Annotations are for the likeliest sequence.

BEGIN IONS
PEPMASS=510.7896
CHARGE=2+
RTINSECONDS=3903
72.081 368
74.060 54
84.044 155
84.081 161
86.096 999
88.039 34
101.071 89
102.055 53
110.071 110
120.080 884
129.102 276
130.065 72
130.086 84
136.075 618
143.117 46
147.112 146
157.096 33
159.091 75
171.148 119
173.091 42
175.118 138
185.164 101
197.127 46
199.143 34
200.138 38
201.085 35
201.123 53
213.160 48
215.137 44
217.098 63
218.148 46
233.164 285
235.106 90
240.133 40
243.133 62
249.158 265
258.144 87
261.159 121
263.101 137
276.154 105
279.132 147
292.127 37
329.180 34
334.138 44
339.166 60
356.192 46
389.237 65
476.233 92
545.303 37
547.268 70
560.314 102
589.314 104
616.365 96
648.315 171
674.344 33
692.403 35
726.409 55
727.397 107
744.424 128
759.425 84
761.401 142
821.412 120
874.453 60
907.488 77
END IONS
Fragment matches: [(84.044, "imm. E-18"), (84.081, "imm. K-17"), (86.096, "imm. L/I"), (101.071, "imm. Q"), (102.055, "imm. E"), (129.102, "y1-18"), (130.086, "y1-17"), (136.075, "imm. Y"), (147.112, "y1"), (249.158, "a2"), (258.144, "y2-18"), (276.154, "y2"), (356.192, "int(QNL)"), (389.237, "y3"), (616.365, "y5"), (726.409, "y6-18"), (727.397, "y6-17"), (744.424, "y6"), (874.453, "b7"), (907.488, "y7")]
Putative peptide: LYQNLLEK
Certainty: 99%
PTMs: none
Molecular formula: C47H77N11O14
Calculated mass: 1019.5651 Da
Error: -0.5 ppm
Backbone bonds with an ion: 6 of 7
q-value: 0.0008
Taxon: Mytilus edulis
Neutral mass: 1019.565 Da
Residues the ladder does not order: N4-L5
Probable second peptide in the scan: FDAVLEEAK/2 at m/z 511.26, with y2 218.148, b2 263.101, b3 334.138, y4 476.233, y5 589.314, y7 759.425

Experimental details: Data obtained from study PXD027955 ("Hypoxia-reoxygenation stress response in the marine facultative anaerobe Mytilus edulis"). organism=Mytilus edulis. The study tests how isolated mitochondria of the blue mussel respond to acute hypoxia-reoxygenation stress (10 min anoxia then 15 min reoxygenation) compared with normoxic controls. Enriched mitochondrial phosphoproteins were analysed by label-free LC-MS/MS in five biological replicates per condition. Sample details: material: digestive gland mitochondria; extract: phosphoprotein enrichment; treatment: hypoxia-reoxygenation (10 min anoxia, 15 min reoxygenation). Digestion of the proteins employed trypsin. MS/MS acquired on Q Exactive.